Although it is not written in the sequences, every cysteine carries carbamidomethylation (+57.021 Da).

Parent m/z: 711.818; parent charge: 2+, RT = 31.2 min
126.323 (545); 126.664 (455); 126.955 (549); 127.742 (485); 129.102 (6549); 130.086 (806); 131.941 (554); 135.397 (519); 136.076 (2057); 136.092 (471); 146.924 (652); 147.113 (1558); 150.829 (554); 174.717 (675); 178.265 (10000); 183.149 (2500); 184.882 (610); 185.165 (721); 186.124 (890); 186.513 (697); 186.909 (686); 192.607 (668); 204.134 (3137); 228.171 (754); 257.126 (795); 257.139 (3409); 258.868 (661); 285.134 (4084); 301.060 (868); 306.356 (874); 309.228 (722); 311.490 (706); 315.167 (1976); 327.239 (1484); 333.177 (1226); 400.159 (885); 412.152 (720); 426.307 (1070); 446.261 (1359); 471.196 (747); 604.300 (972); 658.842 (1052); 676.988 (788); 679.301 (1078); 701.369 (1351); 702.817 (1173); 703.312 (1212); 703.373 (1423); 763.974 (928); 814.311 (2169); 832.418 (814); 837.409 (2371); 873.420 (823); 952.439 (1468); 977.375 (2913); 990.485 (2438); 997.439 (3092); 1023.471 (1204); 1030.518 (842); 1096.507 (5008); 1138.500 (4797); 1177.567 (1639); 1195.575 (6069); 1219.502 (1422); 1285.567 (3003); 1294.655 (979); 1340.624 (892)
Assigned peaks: 129.102 = y1-H2O | 130.086 = y1-NH3 | 136.076 = Imm-Y | 147.113 = y1 | 186.124 = y2-H2O | 204.134 = y2 | 257.139 = a2 | 285.134 = b2 | 315.167 = y3-H2O | 333.177 = y3 | 400.159 = b3 | 446.261 = y4 | 471.196 = b4 | 702.817 = prec-H2O++ | 703.312 = prec-H2O++ iso1 | 814.311 = b8 | 837.409 = y8 | 952.439 = y9 | 977.375 = b9 | 1023.471 = y10 | 1138.500 = y11 | 1219.502 = b11 | 1285.567 = y12
Possible sequences:
  HFDADGNGYIEGK (confidence 99%)
Modified residues: none
Molecular formula: C62H87N17O22
Calculated mass: 1421.6212 Da
Matched intensity: 46%
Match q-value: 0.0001
Source protein: Calbindin 2 (CALB2, A0A2I3N0D7)
Residues: 27-39
Stretches of unproven order: G6-G8

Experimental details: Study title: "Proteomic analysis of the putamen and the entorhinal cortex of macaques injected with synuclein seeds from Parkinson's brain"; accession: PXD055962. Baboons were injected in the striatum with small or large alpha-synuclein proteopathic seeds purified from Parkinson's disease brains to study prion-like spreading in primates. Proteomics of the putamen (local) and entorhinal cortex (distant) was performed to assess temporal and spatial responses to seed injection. The sample: organism: Papio (baboon). Enzymatic digestion was performed using trypsin. Measured on Orbitrap Fusion Lumos (HCD).